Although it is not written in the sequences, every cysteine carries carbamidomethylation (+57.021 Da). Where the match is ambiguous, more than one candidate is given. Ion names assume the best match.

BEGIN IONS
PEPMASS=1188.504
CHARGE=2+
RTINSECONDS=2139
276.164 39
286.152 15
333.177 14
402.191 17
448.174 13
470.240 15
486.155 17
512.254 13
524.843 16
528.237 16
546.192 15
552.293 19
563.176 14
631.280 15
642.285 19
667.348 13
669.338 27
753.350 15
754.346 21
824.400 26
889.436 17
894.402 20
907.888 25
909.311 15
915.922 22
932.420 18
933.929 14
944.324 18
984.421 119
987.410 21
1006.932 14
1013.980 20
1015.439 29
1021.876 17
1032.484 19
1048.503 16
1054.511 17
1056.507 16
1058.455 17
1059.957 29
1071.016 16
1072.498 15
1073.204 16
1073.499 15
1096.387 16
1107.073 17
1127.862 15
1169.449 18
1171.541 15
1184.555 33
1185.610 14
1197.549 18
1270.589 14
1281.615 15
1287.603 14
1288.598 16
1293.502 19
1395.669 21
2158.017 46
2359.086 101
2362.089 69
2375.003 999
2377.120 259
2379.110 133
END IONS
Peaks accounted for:
276.164 → y2
753.350 → y7
824.400 → y8
909.311 → b8
984.421 → y9
1058.455 → y20++
1281.615 → y12
1395.669 → y13
2375.003 → parent
Assignment: CVSTGCDEANVVVCASDGFATR selected as M+1 (prob. 80%)
Measured neutral mass: 2374.993 Da (M+1 peak)

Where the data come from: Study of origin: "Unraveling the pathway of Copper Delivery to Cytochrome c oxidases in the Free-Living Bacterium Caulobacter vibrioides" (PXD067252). The sample is from Caulobacter vibrioides NA1000. Sample conditions: strain: NA1000; material: whole cells. Digestion of the proteins employed trypsin. Analysis was carried out on timsTOF Pro.